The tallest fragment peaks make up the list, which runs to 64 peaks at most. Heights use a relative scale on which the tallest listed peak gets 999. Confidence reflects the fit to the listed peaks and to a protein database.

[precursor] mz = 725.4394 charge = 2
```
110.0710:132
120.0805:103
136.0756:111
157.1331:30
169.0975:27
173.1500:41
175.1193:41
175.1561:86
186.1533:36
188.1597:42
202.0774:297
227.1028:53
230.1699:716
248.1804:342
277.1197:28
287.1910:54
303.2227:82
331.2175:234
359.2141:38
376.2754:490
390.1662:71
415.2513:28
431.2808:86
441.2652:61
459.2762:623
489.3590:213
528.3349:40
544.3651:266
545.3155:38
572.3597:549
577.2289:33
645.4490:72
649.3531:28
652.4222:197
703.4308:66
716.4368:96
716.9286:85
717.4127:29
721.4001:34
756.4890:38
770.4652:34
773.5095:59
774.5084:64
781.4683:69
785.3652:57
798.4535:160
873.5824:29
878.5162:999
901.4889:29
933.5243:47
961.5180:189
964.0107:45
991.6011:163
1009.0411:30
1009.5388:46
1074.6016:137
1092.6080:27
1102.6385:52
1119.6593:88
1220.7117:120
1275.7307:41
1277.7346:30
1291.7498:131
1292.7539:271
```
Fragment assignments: y1 = 376.2754, y2 = 489.3590, y3 = 652.4222, y4 = 781.4683, y5 = 878.5162, y6 = 991.6011, y7 = 1119.6593, b1 = 331.2175, b2 = 459.2762, b3 = 572.3597, b5 = 798.4535, b6 = 961.5180, b7 = 1074.6016, y7-NH3 = 1102.6385, b2-H2O = 441.2652, a1 = 303.2227, a2 = 431.2808, a3 = 544.3651, a5 = 770.4652, a6 = 933.5243, precursor-H2O^2 = 716.4368, precursor-NH3^2 = 716.9286, internal-PE = 227.1028, internal-PEY = 390.1662, immonium Y = 136.0756, whole tag = 230.1699
Best hit: (tmt)-TQLPEYIK(tmt) [firm, 99%]
Mods: a TMT 6/10/11-plex tag on the N-terminus and a TMT 6/10/11-plex tag on K8
Molecular formula: C62[13C]8H114N12[15N]2O18
Monoisotopic mass: 1448.8645 Da
Bonds covered: 7 of 7
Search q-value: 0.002
Source protein: DUF748 domain-containing protein (EU348_19710, A0A411DSH8)
Position in protein: 32-39
Order not shown by the fragments: none

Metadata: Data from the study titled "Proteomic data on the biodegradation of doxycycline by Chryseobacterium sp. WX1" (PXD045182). The sample comes from Chryseobacterium sp. P567. Sample conditions: strain: WX1; material: cells; time: 24 h; medium: doxycycline degradation medium. Protease for the digest: trypsin. Setup: Orbitrap Exploris 480, HCD.